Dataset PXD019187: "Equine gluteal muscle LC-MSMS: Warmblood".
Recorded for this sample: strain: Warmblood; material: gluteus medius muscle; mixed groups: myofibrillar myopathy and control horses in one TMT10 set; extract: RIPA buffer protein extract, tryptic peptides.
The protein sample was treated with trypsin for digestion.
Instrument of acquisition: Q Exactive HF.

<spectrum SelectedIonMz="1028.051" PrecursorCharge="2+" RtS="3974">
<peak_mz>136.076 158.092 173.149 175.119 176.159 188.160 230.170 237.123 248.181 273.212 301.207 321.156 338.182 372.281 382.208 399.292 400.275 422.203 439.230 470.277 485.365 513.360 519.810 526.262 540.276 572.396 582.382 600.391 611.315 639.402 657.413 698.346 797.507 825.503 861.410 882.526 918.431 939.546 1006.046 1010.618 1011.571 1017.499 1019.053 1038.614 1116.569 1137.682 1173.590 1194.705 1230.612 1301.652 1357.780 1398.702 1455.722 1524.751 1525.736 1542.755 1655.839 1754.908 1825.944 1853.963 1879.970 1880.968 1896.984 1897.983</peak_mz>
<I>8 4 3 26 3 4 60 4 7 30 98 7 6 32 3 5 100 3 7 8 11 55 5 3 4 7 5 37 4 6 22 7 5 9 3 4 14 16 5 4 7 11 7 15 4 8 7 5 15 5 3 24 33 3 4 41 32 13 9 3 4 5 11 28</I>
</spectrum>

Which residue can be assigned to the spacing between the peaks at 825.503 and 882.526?
The difference is 57.023, which corresponds to glycine (G), residue mass 57.021.

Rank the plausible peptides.
(tmt)-AVLSGPAGGVVGYSATTYR
Confidence: secure
Other contenders: none

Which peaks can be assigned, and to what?
175.119  y1
338.182  y2
439.230  y3
540.276  y4
611.315  y5
698.346  y6
861.410  y7
918.431  y8
1017.499  y9
1116.569  y10
1173.590  y11
1230.612  y12
1301.652  y13
1398.702  y14
1455.722  y15
1542.755  y16
1655.839  y17
1754.908  y18
301.207  b1
400.275  b2
513.360  b3
600.391  b4
657.413  b5
825.503  b7
882.526  b8
939.546  b9
1038.614  b10
1137.682  b11
1194.705  b12
158.092  y1-NH3
321.156  y2-NH3
422.203  y3-NH3
1524.751  y16-H2O
1525.736  y16-NH3
582.382  b4-H2O
639.402  b5-H2O
273.212  a1
372.281  a2
485.365  a3
572.396  a4
797.507  a7
1010.618  a10
1019.053  precursor-H2O++
382.208  PAGGV internal
136.076  immonium Y
230.170  intact tag

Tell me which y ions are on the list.
y1, y2, y3, y4, y5, y6, y7, y8, y9, y10, y11, y12, y13, y14, y15, y16, y17 and y18.

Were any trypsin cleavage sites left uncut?
No site was missed.

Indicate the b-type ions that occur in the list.
b1, b2, b3, b4, b5, b7, b8, b9, b10, b11 and b12.